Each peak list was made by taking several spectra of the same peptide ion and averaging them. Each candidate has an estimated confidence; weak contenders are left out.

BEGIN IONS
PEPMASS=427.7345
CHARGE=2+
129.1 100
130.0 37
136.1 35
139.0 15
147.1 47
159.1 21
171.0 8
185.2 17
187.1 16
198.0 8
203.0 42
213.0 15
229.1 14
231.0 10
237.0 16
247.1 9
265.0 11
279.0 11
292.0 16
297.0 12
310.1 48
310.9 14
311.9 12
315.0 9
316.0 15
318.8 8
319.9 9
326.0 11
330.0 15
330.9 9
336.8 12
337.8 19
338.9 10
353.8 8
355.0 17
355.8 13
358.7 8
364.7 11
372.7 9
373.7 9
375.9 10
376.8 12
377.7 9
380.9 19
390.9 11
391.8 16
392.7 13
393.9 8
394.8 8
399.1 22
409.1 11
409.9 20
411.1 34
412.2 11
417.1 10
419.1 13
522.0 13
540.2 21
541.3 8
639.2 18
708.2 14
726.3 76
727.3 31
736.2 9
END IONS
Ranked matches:
#1 KSVETYK (almost certain)
Modified residues: none
Elemental formula: C38H63N9O13
Calculated monoisotopic mass: 853.4545 Da
Share of listed intensity explained: 40%
Bond coverage: 6 of 6
Order not fixed by the main ion series: none
Ions assigned:
129.1: y1-H2O+
726.3: y6+
310.1: y2+
147.1: y1+
136.1: immonium Y
411.1: y3+
727.3: y6+ iso1
540.2: y4+
639.2: y5+
708.2: b6+
412.2: y3+ iso1
198.0: b2-H2O+
541.3: y4+ iso1

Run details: The material is from Zea mays. Peptides were fragmented with HCD. Low-resolution MS/MS; allow 0.5 m/z on fragment masses.